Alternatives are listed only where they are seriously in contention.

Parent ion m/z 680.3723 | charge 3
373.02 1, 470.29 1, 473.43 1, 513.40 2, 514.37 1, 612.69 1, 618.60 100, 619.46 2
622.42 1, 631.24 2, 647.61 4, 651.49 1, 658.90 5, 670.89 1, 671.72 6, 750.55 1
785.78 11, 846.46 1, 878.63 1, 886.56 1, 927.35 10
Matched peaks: 785.78 y14(2+); 927.35 y17(2+) +PGE; 618.60 y17(3+); 647.61 y18(3+) +S
Putative peptide: VSPGEPLVEGQPVPHDILR (prob. 90%)
Modifications: none | Monoisotopic mass: 2038.0847 Da | Precursor mass error: +5.1 ppm | Intensity explained: 81% | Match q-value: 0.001 | Species: Acidithiobacillus caldus | Observed mass: 2038.095 Da | Stretches of unproven order: P3-E5, P6-R19

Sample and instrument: Taxonomy: Acidithiobacillus caldus. The sample: strain: DSM 8584; genome: GCF_000175575.2; setting: axenic continuous culture, 38 °C; medium: Mackintosh basal salt medium with 5 mM potassium tetrathionate, pH 2.0. Digestion protease: trypsin. Note that the data were acquired on LTQ Orbitrap Elite with CID fragmentation. Fragment m/z values are accurate only to about 0.5.